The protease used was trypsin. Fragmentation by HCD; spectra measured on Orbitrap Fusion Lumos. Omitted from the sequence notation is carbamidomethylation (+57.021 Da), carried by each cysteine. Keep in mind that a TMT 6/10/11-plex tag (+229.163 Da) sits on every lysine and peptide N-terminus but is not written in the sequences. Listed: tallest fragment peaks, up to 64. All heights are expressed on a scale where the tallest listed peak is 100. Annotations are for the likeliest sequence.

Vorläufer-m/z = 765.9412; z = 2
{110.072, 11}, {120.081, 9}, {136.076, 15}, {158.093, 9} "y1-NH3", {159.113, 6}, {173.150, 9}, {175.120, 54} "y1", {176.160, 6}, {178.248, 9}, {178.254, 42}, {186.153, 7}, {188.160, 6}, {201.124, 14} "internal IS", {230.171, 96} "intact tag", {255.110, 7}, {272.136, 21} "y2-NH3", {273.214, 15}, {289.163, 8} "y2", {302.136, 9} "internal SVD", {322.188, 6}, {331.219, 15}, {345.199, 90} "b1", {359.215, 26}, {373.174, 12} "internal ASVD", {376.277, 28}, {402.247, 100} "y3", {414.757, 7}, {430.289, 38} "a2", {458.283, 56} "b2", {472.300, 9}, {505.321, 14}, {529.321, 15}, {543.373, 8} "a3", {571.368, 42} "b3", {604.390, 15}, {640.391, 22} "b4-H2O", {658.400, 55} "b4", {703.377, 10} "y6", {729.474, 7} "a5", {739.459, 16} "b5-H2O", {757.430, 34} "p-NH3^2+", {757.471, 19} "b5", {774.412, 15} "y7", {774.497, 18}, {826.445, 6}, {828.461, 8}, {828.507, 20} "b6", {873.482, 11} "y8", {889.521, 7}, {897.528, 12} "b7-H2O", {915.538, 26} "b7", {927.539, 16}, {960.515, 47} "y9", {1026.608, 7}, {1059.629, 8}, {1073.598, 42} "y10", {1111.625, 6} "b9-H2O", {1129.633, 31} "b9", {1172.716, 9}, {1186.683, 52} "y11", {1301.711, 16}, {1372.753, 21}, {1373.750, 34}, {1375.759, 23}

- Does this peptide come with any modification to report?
  Modifications to report: none.

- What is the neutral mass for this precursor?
  First m/z − 1.00728, then × 2: 1529.868 Da.

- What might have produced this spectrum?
  DIISVASVDINR - near certain
Probably co-isolated: ELGLDAVVEK (2+, m/z 765.96): y1 376.277, b2 472.300, y2 505.321, b3 529.321, y3 604.390, y5 774.497, y6 889.521, b7 927.539, b8 1026.608, y8 1059.629, y9 1172.716